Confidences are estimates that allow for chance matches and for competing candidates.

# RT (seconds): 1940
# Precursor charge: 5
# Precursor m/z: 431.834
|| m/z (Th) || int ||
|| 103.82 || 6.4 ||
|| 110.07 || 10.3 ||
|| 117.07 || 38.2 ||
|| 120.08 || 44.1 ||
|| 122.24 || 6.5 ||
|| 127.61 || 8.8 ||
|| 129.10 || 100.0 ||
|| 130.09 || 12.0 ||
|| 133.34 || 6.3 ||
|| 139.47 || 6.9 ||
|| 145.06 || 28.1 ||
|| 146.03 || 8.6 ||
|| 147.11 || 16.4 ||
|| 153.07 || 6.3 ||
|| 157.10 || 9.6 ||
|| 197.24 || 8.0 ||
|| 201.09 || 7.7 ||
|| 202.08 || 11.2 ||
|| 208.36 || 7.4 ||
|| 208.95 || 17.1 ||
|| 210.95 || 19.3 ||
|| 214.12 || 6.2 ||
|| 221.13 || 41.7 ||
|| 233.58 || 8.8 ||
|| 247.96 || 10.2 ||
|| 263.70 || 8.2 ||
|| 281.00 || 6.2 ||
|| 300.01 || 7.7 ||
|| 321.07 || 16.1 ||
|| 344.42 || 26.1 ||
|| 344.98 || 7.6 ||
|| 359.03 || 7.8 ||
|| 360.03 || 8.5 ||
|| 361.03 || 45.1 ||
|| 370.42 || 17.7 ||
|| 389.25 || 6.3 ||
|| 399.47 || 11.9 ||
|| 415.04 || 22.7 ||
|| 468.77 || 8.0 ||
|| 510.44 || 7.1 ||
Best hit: SGGVTFAARPQDHSQKVNKK 60%
Fragment ions: 110.07 (imm H), 117.07 (a2), 120.08 (imm F), 129.10 (y1-H2O), 130.09 (y1-NH3), 145.06 (b2), 147.11 (y1), 202.08 (b3), 214.12 (int(GGV)), 389.25 (y3)

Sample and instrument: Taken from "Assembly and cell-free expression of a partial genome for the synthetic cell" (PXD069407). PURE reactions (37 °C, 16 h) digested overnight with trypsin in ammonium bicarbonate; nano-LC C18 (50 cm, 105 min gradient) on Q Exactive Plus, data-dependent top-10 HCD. Conditions of this sample: material: cell-free expression reaction (PURE system); time: 16 h at 37 °C; extract: tryptic digest. Cleaved with trypsin.